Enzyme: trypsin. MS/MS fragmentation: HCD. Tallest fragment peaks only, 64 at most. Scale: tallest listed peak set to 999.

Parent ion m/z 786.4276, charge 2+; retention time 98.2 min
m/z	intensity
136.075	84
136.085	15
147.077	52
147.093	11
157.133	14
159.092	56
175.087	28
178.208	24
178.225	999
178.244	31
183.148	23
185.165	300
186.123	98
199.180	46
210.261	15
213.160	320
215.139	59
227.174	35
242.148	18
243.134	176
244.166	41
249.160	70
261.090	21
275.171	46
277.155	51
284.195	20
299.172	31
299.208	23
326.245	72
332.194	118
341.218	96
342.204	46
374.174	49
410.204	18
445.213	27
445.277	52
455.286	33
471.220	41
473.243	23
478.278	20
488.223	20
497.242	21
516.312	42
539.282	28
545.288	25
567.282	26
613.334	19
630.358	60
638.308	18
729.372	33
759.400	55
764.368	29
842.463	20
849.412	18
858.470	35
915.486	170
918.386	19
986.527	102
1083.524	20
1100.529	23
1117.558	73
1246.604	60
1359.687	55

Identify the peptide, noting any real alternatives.
IVLEMAGVENALGKQ [near certain]

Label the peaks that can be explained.
* 147.077 = y1
* 185.165 = a2
* 213.160 = b2
* 242.148 = internal-ALG
* 275.171 = y2
* 299.172 = internal-NAL
* 299.208 = internal-LGK
* 326.245 = b3
* 332.194 = y3
* 342.204 = internal-VLE
* 374.174 = internal-LEM
* 445.213 = internal-LEMA
* 445.277 = y4
* 455.286 = b4
* 473.243 = internal-VLEM
* 516.312 = y5
* 613.334 = y6-NH3
* 630.358 = y6
* 759.400 = y7
* 858.470 = y8
* 915.486 = y9
* 986.527 = y10
* 1100.529 = y11-NH3
* 1117.558 = y11
* 1246.604 = y12
* 1359.687 = y13

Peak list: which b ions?
b2, b3 and b4.

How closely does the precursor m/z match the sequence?
Since the calculated m/z is 786.4267, the error works out to +1.1 ppm.